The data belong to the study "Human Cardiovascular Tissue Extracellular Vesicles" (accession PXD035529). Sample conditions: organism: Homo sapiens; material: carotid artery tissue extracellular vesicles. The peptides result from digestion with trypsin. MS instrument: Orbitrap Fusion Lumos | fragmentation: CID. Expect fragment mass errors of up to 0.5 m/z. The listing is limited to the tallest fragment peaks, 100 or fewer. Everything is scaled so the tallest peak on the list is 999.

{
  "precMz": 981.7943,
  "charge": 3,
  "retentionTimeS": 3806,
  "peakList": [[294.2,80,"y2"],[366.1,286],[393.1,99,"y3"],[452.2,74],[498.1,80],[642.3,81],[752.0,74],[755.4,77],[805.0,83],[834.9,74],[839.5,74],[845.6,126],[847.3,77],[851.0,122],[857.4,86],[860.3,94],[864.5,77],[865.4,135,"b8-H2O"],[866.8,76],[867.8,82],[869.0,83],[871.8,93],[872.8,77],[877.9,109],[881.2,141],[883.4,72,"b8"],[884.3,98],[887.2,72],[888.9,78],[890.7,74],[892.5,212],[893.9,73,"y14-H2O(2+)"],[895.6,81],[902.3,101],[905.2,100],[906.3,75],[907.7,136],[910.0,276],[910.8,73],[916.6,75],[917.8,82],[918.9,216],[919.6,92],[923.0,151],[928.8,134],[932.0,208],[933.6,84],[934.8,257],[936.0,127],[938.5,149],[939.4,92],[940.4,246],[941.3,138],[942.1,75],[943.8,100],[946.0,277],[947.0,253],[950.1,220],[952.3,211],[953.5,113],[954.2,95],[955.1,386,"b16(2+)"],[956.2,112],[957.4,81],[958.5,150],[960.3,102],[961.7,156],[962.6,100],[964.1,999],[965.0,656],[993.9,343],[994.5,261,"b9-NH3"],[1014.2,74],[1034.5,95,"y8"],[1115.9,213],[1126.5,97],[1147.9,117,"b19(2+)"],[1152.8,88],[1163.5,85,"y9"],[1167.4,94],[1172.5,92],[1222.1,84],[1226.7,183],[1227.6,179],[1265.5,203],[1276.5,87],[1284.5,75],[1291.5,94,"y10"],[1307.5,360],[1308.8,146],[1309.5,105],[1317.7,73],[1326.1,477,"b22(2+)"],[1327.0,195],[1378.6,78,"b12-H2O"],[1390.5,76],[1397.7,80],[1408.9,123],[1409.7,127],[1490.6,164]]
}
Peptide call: TLSLPELEQQQEQQQEQQQEQVQM(ox)
Probability correct: 0.70
Other candidates: something unlisted 0.30
Precursor neutral mass: 2942.361 Da